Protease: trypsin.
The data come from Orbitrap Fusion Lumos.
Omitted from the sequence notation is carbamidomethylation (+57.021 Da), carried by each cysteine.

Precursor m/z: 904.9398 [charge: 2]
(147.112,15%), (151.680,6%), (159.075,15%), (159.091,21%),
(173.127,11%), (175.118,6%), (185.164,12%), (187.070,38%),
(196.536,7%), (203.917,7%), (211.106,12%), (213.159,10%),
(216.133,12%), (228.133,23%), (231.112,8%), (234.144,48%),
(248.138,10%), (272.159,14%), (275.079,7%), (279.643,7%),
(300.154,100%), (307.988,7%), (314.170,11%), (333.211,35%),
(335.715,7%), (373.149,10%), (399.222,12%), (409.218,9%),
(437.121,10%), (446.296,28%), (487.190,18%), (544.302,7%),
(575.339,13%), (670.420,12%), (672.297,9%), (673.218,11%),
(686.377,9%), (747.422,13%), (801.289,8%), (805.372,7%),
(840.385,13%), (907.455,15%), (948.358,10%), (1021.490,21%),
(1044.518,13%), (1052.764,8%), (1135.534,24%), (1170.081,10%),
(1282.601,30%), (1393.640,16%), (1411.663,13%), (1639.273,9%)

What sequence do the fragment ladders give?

The neutral mass is 1807.865 Da for the 2+ precursor at m/z 904.9398.

y series from the C-terminal end, starting value H2O + H+ (19.018):
y1 147.112: +128.094 = K
y2 234.144: +87.032 = S
y3 333.211: +99.067 = V
y4 446.296: +113.085 = L/I
y5 575.339: +129.043 = E
y7 747.422: +172.083 = a gap that fits A + T (order open)
y8 907.455: +160.033 = C(+57.02)
y ion 1021.490: +114.035 = possibly N, or G + G
y ion 1135.534: +114.044 = N
y ion 1282.601: +147.067 = F
Subtract the last y ion from the whole peptide (MH+): 526.27 = residues not identified by this step

b series, N-terminal residue first, counted from a proton (1.007):
b ion 187.070: +186.063 = a gap that fits W, or A + D, or E + G (order open)
b ion 300.154: +113.084 = L/I
b ion 399.222: +99.068 = V

Given the precursor mass, the b ion at 399.222 and the y ion at 1282.601 break bonds that are 128.06 apart: Q

These singly charged ions give only part of the sequence: [186.063]LVQFN[114.035]C[172.083]ELVSK. L is written for L/I.

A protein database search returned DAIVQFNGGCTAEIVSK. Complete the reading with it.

DA weighs 186.064, for the gap of 186.063.
GG weighs 114.043, for the gap of 114.035.
TA weighs 172.085, for the gap of 172.083.
The peptide's calculated mass is 1807.877 Da.

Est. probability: 99%
Fragment annotation:
y1: 147.112
y2: 234.144
y3: 333.211
y4: 446.296
y5: 575.339
y7: 747.422
y8: 907.455
y10: 1021.490
y11: 1135.534
y12: 1282.601
b2: 187.070
b3: 300.154
b4: 399.222
y2-H2O: 216.133
y13-NH3: 1393.640
a2: 159.075
a3: 272.159
int. IV-CO: 185.164
int. IV: 213.159
int. VQ: 228.133
int. GGC: 275.079
int. AEI: 314.170